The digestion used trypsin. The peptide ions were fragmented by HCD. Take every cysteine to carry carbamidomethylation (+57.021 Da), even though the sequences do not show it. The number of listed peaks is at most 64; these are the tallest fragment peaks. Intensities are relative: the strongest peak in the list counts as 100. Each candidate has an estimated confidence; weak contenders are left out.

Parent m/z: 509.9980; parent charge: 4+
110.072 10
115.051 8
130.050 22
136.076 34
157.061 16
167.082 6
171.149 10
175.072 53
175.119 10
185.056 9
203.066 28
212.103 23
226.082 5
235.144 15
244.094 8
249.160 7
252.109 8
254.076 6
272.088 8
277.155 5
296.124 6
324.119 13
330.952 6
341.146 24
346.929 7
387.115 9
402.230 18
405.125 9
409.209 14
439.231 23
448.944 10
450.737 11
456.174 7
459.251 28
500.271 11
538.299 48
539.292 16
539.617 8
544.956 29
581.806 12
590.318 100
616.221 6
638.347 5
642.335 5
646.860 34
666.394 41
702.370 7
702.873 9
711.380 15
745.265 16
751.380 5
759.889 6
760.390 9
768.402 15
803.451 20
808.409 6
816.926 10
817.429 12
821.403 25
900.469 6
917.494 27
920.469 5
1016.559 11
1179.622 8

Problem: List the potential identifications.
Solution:
#1 DSSDPNELYVNHKVYTR, probability 99%

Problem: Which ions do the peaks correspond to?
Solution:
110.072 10 imm H
115.051 8 ?
130.050 22 ?
136.076 34 imm Y
157.061 16 ?
167.082 6 ?
171.149 10 ?
175.072 53 a2
175.119 10 y1
185.056 9 b2-H2O
203.066 28 b2
212.103 23 int. PN
226.082 5 int. NE-H2O
235.144 15 ?
244.094 8 int. NE
249.160 7 int. LY-CO
252.109 8 int. NH
254.076 6 ?
272.088 8 b3-H2O
277.155 5 int. LY
296.124 6 ?
324.119 13 ?
330.952 6 ?
341.146 24 int. PNE
346.929 7 ?
387.115 9 b4-H2O
402.230 18 y6 2+
405.125 9 b4
409.209 14 ?
439.231 23 y3
448.944 10 ?
450.737 11 y7-NH3 2+
456.174 7 int. DPNE
459.251 28 y7 2+
500.271 11 y8-NH3 2+
538.299 48 y4
539.292 16 ?
539.617 8 ?
544.956 29 y13 3+
581.806 12 y9-NH3 2+
590.318 100 y9 2+
616.221 6 b6
638.347 5 y10-NH3 2+
642.335 5 ?
646.860 34 y10 2+
666.394 41 y5
702.370 7 y11-H2O 2+
702.873 9 y11-NH3 2+
711.380 15 y11 2+
745.265 16 b7
751.380 5 ?
759.889 6 y12-NH3 2+
760.390 9 y12-NH3 2+ iso1
768.402 15 y12 2+
803.451 20 y6
808.409 6 y13-NH3 2+
816.926 10 y13 2+
817.429 12 y13 2+ iso1
821.403 25 ?
900.469 6 y7-NH3
917.494 27 y7
920.469 5 ?
1016.559 11 y8
1179.622 8 y9

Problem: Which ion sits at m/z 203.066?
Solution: The ion at m/z 203.066 is b2, corresponding to the first 2 residues (DS), charge 1+.

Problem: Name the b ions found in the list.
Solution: b2, b4, b6 and b7.

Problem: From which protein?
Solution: DNA-directed RNA polymerases I and III subunit RPAC1 (POLR1C, O15160), residues 155 to 171.